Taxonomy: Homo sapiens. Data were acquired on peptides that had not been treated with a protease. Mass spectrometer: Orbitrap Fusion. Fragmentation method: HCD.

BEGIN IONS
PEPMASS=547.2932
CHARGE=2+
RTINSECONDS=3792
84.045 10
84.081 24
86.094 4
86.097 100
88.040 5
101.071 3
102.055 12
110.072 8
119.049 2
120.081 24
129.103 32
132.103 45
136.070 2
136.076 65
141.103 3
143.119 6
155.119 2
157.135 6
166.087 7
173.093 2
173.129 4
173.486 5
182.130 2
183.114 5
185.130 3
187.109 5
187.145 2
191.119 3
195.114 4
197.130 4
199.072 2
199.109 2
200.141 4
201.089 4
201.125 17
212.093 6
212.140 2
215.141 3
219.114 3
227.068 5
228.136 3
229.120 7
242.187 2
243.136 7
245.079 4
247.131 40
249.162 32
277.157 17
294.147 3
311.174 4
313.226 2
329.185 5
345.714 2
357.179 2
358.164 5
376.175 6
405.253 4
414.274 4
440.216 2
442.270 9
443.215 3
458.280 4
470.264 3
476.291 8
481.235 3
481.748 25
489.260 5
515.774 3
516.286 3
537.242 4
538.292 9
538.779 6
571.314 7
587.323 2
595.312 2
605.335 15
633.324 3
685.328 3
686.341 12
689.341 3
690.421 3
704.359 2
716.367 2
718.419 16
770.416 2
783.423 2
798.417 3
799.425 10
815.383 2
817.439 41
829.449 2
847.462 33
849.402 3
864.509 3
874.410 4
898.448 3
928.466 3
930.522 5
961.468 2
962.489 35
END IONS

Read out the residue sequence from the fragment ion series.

Given a precursor m/z of 547.2932 and a charge of 2+, the neutral mass equals 1092.572 Da.

y fragments, read from the C-terminus, starting with one water and one proton (19.018):
y1 132.103: +113.085 = L/I
y2 247.131: +115.028 = D
y3 376.175: +129.044 = E
y4 489.260: +113.085 = L/I
y6 689.341: +200.081 = a gap (could be A + E, or C + P, in either order)
y7 817.439: +128.098 = K
y8 930.522: +113.083 = L/I
Interval from the last y ion to the full peptide (MH+): 163.06 = Y

b ions: N-terminus first, starting mass one proton (1.007):
b2 277.157: +276.150 = a gap (could be L/I + Y, in either order)
b3 405.253: +128.096 = K
b4 476.291: +71.038 = A
b5 605.335: +129.044 = E
b6 718.419: +113.084 = L/I
b7 847.462: +129.043 = E
b8 962.489: +115.027 = D
Beyond the last b ion, up to the whole peptide (MH+, less water): 113.08 = L/I

With a calculated mass of 1092.570 Da, YLKAEIEDL is the matched peptide. The mass differences alone cannot distinguish L from I.

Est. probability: 0.99
Marked peaks:
84.045,imm(E-18)
84.081,imm(K-17)
86.097,imm(L/I)
88.040,imm(D)
102.055,imm(E)
132.103,y1
136.076,imm(Y)
173.093,internal-AE-28
200.141,internal-KA
201.089,internal-AE
215.141,internal-EI-28
227.068,internal-ED-18
229.120,y2-18
242.187,internal-LK
243.136,internal-EI
245.079,internal-ED
247.131,y2
249.162,a2
277.157,b2
311.174,internal-KAE-18
313.226,internal-LKA
329.185,internal-KAE
358.164,y3-18
376.175,y3
405.253,b3
442.270,internal-LKAE
443.215,internal-AEIE
458.280,b4-18
476.291,b4
481.748,b8^2+
489.260,y4
538.292,prec-18^2+
538.779,prec-17^2+
587.323,b5-18
605.335,b5
689.341,y6
690.421,a6
718.419,b6
799.425,y7-18
817.439,y7
829.449,b7-18
847.462,b7
930.522,y8
962.489,b8